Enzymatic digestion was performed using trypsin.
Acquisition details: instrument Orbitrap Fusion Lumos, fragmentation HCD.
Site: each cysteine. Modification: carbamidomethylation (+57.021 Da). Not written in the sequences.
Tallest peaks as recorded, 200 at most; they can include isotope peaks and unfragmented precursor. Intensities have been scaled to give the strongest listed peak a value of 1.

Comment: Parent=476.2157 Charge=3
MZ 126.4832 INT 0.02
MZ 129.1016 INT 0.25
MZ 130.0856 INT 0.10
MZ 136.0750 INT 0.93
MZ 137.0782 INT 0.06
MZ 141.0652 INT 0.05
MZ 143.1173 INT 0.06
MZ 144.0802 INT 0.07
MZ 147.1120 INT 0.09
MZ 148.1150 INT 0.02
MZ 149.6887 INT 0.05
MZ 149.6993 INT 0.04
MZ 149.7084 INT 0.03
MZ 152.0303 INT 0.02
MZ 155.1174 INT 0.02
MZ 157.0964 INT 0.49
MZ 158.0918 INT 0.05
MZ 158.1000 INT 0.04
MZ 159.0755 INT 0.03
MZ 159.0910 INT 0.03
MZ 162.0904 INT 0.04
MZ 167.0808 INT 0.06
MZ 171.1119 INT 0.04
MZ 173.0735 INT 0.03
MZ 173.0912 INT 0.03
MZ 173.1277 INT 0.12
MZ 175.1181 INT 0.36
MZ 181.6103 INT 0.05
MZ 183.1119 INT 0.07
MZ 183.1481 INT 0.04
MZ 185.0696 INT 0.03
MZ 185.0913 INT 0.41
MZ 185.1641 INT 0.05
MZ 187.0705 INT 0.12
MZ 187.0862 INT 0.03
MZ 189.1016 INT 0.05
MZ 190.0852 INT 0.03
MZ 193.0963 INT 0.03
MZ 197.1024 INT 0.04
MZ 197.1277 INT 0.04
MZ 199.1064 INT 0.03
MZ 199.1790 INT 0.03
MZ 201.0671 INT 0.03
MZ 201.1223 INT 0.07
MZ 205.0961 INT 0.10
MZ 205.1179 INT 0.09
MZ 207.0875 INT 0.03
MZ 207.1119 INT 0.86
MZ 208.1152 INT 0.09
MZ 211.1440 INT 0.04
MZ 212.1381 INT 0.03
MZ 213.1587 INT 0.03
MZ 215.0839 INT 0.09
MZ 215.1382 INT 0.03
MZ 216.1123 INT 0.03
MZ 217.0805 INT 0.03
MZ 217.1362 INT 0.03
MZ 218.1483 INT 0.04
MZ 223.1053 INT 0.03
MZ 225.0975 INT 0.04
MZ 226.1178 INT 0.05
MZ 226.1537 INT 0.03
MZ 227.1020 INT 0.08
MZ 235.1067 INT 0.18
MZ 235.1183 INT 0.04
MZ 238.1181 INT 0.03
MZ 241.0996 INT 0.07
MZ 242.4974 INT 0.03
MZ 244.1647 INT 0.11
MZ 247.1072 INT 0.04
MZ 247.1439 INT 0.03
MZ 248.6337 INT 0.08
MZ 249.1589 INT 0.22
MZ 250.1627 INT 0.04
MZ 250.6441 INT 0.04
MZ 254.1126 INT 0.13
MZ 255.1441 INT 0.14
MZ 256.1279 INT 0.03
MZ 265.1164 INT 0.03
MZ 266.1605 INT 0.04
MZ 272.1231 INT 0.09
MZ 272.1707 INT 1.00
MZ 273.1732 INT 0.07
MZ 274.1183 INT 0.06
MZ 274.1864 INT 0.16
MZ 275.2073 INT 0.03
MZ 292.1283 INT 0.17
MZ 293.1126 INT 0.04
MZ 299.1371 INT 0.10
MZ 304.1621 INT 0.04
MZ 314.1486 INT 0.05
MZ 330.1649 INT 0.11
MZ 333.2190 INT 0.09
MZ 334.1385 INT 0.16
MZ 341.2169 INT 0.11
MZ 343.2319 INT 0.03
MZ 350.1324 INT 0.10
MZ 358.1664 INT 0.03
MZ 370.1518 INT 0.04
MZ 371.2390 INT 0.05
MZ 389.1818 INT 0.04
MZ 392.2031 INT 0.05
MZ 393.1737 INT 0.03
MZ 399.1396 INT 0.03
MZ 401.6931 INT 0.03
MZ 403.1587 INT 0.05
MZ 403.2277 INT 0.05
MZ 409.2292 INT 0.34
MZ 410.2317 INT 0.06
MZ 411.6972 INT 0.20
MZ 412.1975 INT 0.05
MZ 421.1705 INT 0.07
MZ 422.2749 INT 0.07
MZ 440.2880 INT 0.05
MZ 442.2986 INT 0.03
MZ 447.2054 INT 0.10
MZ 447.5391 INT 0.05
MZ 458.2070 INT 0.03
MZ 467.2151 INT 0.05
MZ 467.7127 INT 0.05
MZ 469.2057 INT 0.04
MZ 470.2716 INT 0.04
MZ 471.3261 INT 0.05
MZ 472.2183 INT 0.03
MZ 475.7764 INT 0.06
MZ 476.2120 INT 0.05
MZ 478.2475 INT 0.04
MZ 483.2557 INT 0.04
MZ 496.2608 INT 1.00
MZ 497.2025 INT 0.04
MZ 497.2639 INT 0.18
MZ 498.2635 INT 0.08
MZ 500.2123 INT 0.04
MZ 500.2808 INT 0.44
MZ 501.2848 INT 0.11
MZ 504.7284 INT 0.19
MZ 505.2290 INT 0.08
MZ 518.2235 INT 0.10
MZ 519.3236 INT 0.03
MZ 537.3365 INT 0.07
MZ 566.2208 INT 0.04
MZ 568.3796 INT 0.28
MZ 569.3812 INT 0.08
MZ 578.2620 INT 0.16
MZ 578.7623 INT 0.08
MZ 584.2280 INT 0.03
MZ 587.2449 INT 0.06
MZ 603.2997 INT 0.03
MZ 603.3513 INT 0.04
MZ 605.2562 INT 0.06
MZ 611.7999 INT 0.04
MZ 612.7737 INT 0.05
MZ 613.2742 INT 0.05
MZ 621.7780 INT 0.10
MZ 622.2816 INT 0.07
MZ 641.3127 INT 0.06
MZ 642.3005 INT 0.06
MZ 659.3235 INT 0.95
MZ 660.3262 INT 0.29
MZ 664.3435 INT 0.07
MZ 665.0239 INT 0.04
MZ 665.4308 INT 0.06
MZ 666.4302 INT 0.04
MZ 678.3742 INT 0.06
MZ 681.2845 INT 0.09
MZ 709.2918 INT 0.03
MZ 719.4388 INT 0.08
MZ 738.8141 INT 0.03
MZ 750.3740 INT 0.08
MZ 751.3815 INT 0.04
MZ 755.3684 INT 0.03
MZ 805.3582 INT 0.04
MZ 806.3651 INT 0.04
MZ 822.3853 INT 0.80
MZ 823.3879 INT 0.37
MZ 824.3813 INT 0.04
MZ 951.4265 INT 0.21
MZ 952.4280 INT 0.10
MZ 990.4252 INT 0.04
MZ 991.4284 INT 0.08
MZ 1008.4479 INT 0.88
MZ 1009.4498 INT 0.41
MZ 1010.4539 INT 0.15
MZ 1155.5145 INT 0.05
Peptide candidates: {"SPSFGEYYSHPR": "firm, 99%"}
PTMs: none
Monoisotopic mass: 1425.6313 Da
Cleavages seen: 11 of 11
Order not fixed by the main ion series: none
Explained peaks:
imm. Y	136.08
imm. Y isotope	137.08
a2	157.10
y1-NH3	158.09
a2 isotope	158.10
internal GE-CO	159.08
b2-H2O	167.08
y1	175.12
b2	185.09
internal GE	187.07
internal SH-CO	197.10
internal FG	205.10
y3++	205.12
internal SH-H2O	207.09
internal SF-CO	207.11
internal SF-CO isotope	208.12
internal SH	225.10
internal SF	235.11
internal HP	235.12
y4++	248.63
b3-H2O	254.11
y2-NH3	255.14
internal EY-CO	265.12
b3	272.12
y2	272.17
y2 isotope	273.17
internal SFG-H2O	274.12
internal SFG	292.13
internal EY	293.11
y5++	330.16
internal FGE	334.14
internal GEY	350.13
internal PSFG	389.18
y3-NH3	392.20
y3	409.23
y3 isotope	410.23
y6++	411.70
y6++ isotope	412.20
internal SFGE	421.17
y11+++	447.21
y11+++ isotope	447.54
y7-H2O++	467.22
y7-H2O++ isotope	467.71
precursor+++	476.21
y4-H2O	478.25
y4	496.26
internal FGEY	497.20
y4 isotope	497.26
y4 2nd isotope	498.26
y8++	504.73
y8++ isotope	505.23
internal PSFGE	518.22
y9++	578.26
y9++ isotope	578.76
b6-H2O	587.24
b6	605.26
y10-H2O++	612.77
y10-H2O++ isotope	613.27
y10++	621.78
y10++ isotope	622.28
y5-H2O	641.31
y5-NH3	642.30
y5	659.32
y5 isotope	660.33
internal PSFGEY	681.28
y6-NH3	805.36
y6-NH3 isotope	806.37
y6	822.39
y6 isotope	823.39
y7	951.43
y7 isotope	952.43
y8-NH3	991.43
y8	1008.45
y8 isotope	1009.45
y8 2nd isotope	1010.45
y9	1155.51